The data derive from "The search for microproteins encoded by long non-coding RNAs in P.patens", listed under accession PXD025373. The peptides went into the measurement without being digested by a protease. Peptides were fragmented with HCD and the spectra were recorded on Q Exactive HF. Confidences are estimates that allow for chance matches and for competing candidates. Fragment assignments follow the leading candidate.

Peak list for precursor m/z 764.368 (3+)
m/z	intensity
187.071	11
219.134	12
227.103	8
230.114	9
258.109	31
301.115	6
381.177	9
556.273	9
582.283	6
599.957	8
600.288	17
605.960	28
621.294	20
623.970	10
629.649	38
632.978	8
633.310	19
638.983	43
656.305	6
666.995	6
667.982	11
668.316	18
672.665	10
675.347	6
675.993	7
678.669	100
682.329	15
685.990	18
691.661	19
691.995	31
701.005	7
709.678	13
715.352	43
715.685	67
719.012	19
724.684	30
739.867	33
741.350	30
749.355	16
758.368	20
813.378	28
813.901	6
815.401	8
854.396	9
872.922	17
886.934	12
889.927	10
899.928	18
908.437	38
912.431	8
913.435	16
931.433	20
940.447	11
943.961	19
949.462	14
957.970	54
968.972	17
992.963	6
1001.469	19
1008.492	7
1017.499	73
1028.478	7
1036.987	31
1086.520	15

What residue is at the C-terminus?
Threonine, i.e. T.

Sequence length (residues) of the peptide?
Residue count: 22.

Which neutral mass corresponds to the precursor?
Take the m/z, subtract 1.00728, multiply what remains by 3, and you get 2290.082 Da.

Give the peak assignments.
219.134 y2, 675.347 y12 2+, 739.867 y13 2+, 968.972 y18 2+, 1017.499 y19 2+, 678.669 y19 3+, 258.109 b3, 813.378 b9, 749.355 b15 2+, 886.934 b17 2+, 943.961 b18 2+, 1001.469 b19 2+, 1036.987 b20 2+, 1086.520 b21 2+, 1008.492 y19-H2O 2+, 992.963 b19-NH3 2+, 1028.478 b20-NH3 2+, 230.114 a3, 758.368 precursor-H2O 3+, 301.115 internal-NDA, 556.273 internal-PGTGKD

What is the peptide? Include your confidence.
AGEPGTGKDERNLGDKFNDAVT (prob. 99%)